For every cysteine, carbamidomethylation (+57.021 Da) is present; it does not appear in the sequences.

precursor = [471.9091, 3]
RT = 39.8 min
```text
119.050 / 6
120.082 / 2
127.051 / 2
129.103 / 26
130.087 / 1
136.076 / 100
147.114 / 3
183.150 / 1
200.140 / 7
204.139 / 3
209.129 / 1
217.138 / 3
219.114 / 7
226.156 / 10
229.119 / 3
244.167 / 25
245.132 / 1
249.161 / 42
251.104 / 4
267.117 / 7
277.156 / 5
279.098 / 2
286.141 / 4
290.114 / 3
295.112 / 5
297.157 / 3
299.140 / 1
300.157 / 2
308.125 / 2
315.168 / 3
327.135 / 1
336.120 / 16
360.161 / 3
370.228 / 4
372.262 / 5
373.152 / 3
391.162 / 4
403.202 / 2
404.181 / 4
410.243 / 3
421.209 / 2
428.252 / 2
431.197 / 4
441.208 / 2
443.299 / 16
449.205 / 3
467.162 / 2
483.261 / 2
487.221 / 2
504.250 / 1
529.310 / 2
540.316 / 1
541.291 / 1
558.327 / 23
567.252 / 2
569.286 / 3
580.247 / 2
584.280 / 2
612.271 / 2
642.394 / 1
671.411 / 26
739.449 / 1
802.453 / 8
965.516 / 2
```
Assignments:
147.114 → y1
244.167 → y2
372.262 → y3
443.299 → y4
558.327 → y5
671.411 → y6
802.453 → y7
965.516 → y8
483.261 → y8^2
569.286 → y10^2
277.156 → b2
449.205 → b4
612.271 → b5
129.103 → y1-18
130.087 → y1-17
226.156 → y2-18
540.316 → y5-18
431.197 → b4-18
249.161 → a2
421.209 → a4
200.140 → int. AK
217.138 → int. ML-28
229.119 → int. LD
245.132 → int. ML
251.104 → int. DY-28
267.117 → int. YM-28
279.098 → int. DY
286.141 → int. LGD
295.112 → int. YM
300.157 → int. LDA
315.168 → int. DAK
336.120 → int. GDY
360.161 → int. MLD
428.252 → int. LDAK
467.162 → int. GDYM
136.076 → immonium Y
Possible sequences: {"YLGDYMLDAKPK": "99%"}
Modifications: none | Formula: C65H100N14O19S | Matched intensity: 85% | From protein: Ubiquitin carboxyl-terminal hydrolase MINDY-2 (MINDY2, Q8NBR6) | Measured neutral mass: 1412.705 Da

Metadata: Sample species: Homo sapiens. Acquired with HCD fragmentation.